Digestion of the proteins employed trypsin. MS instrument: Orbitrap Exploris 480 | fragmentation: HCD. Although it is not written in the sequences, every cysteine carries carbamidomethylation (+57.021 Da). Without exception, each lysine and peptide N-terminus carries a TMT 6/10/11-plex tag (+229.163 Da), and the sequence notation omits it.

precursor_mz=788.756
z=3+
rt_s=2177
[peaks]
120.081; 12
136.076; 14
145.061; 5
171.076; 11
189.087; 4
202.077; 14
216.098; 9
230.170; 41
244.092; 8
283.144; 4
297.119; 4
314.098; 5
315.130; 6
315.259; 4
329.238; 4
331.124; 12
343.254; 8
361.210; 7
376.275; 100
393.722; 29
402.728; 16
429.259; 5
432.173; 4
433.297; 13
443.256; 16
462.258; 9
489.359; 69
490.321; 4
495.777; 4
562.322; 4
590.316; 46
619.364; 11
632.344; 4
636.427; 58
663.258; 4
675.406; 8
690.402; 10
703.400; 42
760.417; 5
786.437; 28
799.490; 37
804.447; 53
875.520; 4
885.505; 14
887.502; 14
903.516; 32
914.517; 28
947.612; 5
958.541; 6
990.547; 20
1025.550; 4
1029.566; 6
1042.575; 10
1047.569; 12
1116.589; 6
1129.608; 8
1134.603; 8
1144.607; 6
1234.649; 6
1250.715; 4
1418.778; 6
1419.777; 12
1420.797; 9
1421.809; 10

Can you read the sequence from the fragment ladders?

Precursor m/z = 788.756, charge = 3+, neutral mass = 2363.246 Da.

y ladder as read from the C-terminus, with water plus a proton (19.018) as the base:
y1 376.275: +357.257 = K(+229.16)
y2 489.359: +113.084 = L/I
y3 636.427: +147.068 = F
y4 799.490: +163.063 = Y
y5 914.517: +115.027 = D
y6 1042.575: +128.058 = Q
y7 1129.608: +87.033 = S
What is left from the last y ion to MH+: 1234.65 = a stretch of undetermined residues

b ladder as read from the N-terminus, with a proton (1.007) as the base:
b1 361.210: +360.203 = M with the terminal +229.16
b2 462.258: +101.048 = T
b3 590.316: +128.058 = Q
b4 703.400: +113.084 = L/I
b5 804.447: +101.047 = T
b6 903.516: +99.069 = V
b7 990.547: +87.031 = S
b8 1047.569: +57.022 = G
b9 1134.603: +87.034 = S

Joining the ladders at b 1134.603 and y 1129.608: 101.05 = T

Result: MTQITVSGSTSQDYFIK, 2363.245 Da (calculated). The mass differences alone cannot distinguish L from I.

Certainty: 99%
Annotated peaks: 120.081 -> imm. F; 136.076 -> imm. Y; 145.061 -> internal-SG; 171.076 -> internal-ST-H2O; 189.087 -> internal-ST; 216.098 -> internal-SQ; 230.170 -> tag ion; 244.092 -> internal-QD; 331.124 -> internal-SQD; 361.210 -> b1; 376.275 -> y1; 432.173 -> internal-TSQD; 462.258 -> b2; 489.359 -> y2; 562.322 -> a3; 590.316 -> b3; 636.427 -> y3; 675.406 -> a4; 703.400 -> b4; 786.437 -> b5-H2O; 799.490 -> y4; 804.447 -> b5; 875.520 -> a6; 885.505 -> b6-H2O; 903.516 -> b6; 914.517 -> y5; 990.547 -> b7; 1025.550 -> y6-NH3; 1029.566 -> b8-H2O; 1042.575 -> y6; 1047.569 -> b8; 1116.589 -> b9-H2O; 1129.608 -> y7; 1134.603 -> b9